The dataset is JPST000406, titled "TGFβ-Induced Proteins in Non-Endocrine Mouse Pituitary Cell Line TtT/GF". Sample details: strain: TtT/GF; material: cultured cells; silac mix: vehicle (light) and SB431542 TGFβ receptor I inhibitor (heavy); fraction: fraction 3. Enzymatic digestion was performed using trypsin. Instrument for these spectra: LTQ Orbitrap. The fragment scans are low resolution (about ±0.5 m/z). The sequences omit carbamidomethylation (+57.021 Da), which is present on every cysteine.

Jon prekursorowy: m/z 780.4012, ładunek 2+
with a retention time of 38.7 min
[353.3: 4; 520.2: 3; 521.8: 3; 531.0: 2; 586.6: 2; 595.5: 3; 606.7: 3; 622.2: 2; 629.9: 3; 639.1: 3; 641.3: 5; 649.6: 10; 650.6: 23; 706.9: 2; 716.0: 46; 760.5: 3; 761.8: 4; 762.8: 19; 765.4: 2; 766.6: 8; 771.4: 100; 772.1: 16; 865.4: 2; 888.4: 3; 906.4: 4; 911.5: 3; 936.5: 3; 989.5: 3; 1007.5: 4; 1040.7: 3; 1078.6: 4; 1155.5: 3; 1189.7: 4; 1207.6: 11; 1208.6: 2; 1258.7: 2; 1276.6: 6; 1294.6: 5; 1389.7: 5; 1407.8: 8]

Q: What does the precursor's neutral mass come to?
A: 1558.788 Da, found by subtracting 1.00728 from the m/z and multiplying the difference by 2.

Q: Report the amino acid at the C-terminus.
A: That is lysine (K).

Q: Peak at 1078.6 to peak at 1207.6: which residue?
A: Gap 129.0: glutamate (E), residue mass 129.0.

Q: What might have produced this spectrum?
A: {"ELR[Label:13C(6)]DEEQTAESIK[Label:13C(6)]": "confident, 99%"}

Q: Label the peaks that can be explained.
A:
  771.4 p-H2O 2+
  716.0 y12 2+
  650.6 y11-H2O 2+
  1207.6 b10
  649.6 b5
  1407.8 b12
  1276.6 b11-H2O
  1294.6 b11
  1389.7 b12-H2O
  1078.6 b9
  353.3 y3
  1007.5 b8
  906.4 b7
  1189.7 b10-H2O
  520.2 b4
  1040.7 y9
  989.5 b8-H2O
  760.5 b6-H2O
  1155.5 y10
  888.4 b7-H2O
  911.5 y8
  1208.6 b10 isotope
  765.4 y7-NH3

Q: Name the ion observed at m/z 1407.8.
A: m/z 1407.8 is labelled b12, which refers to the first 12 residues (ELRDEEQTAESI), charge 1+.

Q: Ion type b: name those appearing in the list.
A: b4, b5, b7, b8, b9, b10, b11 and b12.

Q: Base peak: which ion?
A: What appears at m/z 771.4 is p-H2O 2+, namely the whole peptide after loss of water.

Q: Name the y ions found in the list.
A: y3, y8, y9, y10 and y12.